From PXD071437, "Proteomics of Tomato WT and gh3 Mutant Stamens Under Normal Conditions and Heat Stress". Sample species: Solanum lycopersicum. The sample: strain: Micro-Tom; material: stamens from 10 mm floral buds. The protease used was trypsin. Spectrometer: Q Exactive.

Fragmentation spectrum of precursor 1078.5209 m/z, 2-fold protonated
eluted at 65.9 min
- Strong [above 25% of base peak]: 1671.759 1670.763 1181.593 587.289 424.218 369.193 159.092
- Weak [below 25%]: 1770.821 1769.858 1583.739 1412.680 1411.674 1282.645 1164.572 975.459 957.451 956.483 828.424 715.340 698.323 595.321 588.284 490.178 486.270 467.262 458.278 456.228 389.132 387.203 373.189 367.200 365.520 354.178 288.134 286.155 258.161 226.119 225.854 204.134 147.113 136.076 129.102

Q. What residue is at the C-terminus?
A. K, that is, lysine.

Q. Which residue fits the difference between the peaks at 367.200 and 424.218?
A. The gap comes to 57.018. The residue that fits is glycine (G), residue mass 57.021.

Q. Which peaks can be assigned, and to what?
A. y1 at 147.113, y2 at 204.134, y3 at 367.200, y4 at 424.218, y5 at 587.289, y6 at 715.340, y7 at 828.424, y8 at 956.483, y10 at 1181.593, y11 at 1282.645, y12 at 1411.674, y14 at 1583.739, y15 at 1670.763, b3 at 387.203, b4 at 486.270, y1-H2O at 129.102, y10-NH3 at 1164.572, b3-H2O at 369.193, a4 at 458.278, internal PQ at 226.119, internal WV-CO at 258.161, internal WV at 286.155, internal TW at 288.134, internal PQQ at 354.178, internal WVS at 373.189, internal SGDE at 389.132, internal PQQL at 467.262, internal PQQLQ at 595.321, immonium Y at 136.076, immonium W at 159.092, y12 isotope at 1412.680, y15 isotope at 1671.759

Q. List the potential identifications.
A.
* VTWVSGDETPQQLQYGYGK: 99%

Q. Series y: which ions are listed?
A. y1, y2, y3, y4, y5, y6, y7, y8, y10, y11, y12, y14 and y15.

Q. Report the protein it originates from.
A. Purple acid phosphatase (A0A3Q7EGU6), residues 1039 to 1057.

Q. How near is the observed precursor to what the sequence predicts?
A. Taking 1078.5184 as the calculated m/z, the error equals +2.3 ppm.